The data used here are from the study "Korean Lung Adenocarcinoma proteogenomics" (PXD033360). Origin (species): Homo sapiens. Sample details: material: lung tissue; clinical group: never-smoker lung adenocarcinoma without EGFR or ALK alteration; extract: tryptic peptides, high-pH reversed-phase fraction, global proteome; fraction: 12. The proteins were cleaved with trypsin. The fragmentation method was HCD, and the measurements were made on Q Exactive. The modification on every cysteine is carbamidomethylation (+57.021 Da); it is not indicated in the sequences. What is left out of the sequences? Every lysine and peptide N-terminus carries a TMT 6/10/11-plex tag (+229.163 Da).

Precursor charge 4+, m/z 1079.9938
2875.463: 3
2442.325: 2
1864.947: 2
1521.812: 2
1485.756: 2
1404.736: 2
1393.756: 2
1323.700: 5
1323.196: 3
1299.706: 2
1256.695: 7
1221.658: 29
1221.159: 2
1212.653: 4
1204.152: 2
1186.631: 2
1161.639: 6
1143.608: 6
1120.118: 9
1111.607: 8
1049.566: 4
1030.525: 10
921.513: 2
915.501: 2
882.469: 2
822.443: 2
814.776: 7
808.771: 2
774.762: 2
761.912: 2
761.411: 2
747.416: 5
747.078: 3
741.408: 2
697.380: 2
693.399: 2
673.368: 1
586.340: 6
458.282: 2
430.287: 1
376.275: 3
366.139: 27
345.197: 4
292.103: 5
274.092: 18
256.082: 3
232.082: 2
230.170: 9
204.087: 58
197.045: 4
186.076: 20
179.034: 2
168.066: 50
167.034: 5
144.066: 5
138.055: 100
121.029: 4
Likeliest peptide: DLQSLEDILHQVEN(HexNAc4Hex6NeuAc1)K as its M+2 isotope (prob. 90%)
PTMs: an N-glycan of composition HexNAc4Hex6NeuAc1 on N14
Formula: C171[13C]8H294N28[15N]2O90
Monoisotopic mass: 4313.9560 Da
Matched intensity: 86%
Protein match: Fibrinogen gamma chain (FGG, P02679)
Protein's organism: Homo sapiens
Order not shown by the fragments: L5-E6, V12-N14
Peak annotations:
ion	m/z
y1	376.275
b1	345.197
b2	458.282
b3	586.340
b4	673.368
b6	915.501
b7	1030.525
b8	1143.608
b9	1256.695
b10	1393.756
b10²⁺	697.380
b11	1521.812
b11²⁺	761.411
y13-H2O²⁺	882.469
a2	430.287
HexNAc fragment	138.055
HexNAc fragment	144.066
HexNAc-2H2O	168.066
HexNAc-H2O	186.076
HexNAc	204.087
NeuAc-H2O	274.092
NeuAc	292.103
HexHexNAc	366.139
Y0³⁺	747.078
Y1³⁺	814.776
Y0²⁺	1120.118
Y1²⁺	1221.658
Y2²⁺	1323.196
Y1	2442.325
tag ion	230.170
Y0³⁺ iso1	747.416
b11²⁺ iso1	761.912
Y2²⁺ iso1	1323.700